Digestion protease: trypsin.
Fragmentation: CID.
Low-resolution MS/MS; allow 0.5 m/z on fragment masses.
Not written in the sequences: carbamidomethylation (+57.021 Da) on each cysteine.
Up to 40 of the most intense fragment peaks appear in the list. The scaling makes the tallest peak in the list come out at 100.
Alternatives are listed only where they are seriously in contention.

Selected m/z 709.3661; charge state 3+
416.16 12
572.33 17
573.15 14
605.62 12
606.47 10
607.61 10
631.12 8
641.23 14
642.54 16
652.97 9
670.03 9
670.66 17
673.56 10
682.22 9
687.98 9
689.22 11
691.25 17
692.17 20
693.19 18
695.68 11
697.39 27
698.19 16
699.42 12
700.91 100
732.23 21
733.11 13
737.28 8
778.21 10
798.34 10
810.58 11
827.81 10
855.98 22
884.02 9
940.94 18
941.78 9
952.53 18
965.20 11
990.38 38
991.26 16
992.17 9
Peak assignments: y4 (416.16), y6 (572.33), y7 (732.23), y13 2+ (687.98), b11 2+ (605.62), b12 2+ (641.23), b16 2+ (855.98), b18 2+ (940.94), b19 2+ (990.38), y7 13C (733.11)
Matches:
#1 AVSYM(+15.99)IAQCLGAICGVGLVK (about even)
Neutral mass: 2125.076 Da